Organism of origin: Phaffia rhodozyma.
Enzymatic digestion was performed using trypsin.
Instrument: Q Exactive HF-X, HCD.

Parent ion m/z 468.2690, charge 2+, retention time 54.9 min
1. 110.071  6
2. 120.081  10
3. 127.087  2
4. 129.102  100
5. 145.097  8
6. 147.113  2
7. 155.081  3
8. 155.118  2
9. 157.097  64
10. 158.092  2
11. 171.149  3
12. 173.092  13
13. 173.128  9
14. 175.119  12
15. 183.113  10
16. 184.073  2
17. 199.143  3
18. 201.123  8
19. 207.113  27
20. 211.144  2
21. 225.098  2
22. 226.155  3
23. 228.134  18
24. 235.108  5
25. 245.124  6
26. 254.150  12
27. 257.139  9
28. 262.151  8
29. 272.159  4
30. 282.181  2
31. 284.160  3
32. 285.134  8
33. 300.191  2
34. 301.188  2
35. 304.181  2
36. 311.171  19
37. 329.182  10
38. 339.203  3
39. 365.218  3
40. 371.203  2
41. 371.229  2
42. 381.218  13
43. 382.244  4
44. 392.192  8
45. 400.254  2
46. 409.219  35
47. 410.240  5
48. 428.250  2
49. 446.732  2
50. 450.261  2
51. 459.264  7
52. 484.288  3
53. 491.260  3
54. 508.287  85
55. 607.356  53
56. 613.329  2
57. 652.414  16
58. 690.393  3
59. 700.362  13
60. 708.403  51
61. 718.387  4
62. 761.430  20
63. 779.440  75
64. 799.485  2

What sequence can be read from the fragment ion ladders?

In neutral form, the 2+ precursor at m/z 468.2690 has a mass of 934.523 Da.

The y series is read from the C-terminus and starts from water plus a proton (19.018):
y1 175.119: +156.101 = R
y2 262.151: +87.032 = S
y3 409.219: +147.068 = F
y4 508.287: +99.068 = V
y5 607.356: +99.069 = V
y6 708.403: +101.047 = T
y7 779.440: +71.037 = A
The whole peptide (MH+) lies 156.09 above the last y ion, matching possibly R, or G + V (order not shown)

With a proton (1.007) as the starting point, the b ladder from the N-terminus reads:
b? 157.097: +156.090 = possibly R, or G + V (order not shown)
b? 228.134: +71.037 = A
b? 329.182: +101.048 = T
b? 428.250: +99.068 = V

Result: [156.090 Da]ATVVFSR, incomplete where a mass is shown.

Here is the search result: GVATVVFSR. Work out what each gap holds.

156.090 = GV (calculated 156.090)
Its calculated mass is 934.524 Da, and the precursor gives 934.523.

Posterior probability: 99%
Fragment assignments: y1 at 175.119, y2 at 262.151, y3 at 409.219, y4 at 508.287, y5 at 607.356, y5^2 at 304.181, y6 at 708.403, y7 at 779.440, b2 at 157.097, b3 at 228.134, b4 at 329.182, b5 at 428.250, y1-NH3 at 158.092, y2-NH3 at 245.124, y3-NH3 at 392.192, y4-NH3 at 491.260, y6-H2O at 690.393, y7-H2O^2 at 381.218, b4-H2O at 311.171, b5-H2O at 410.240, a2 at 129.102, a4 at 301.188, a5 at 400.254, parent-H2O^2 at 459.264, internal AT-CO at 145.097, internal AT-H2O at 155.081, internal VV-CO at 171.149, internal AT at 173.092, internal TV-CO at 173.128, internal TV-H2O at 183.113, internal VV at 199.143, internal TV at 201.123, internal FS-CO at 207.113, internal FS at 235.108, internal VAT-H2O at 254.150, internal VAT at 272.159, internal TVV-H2O at 282.181, internal TVV at 300.191, internal VATV at 371.229, immonium F at 120.081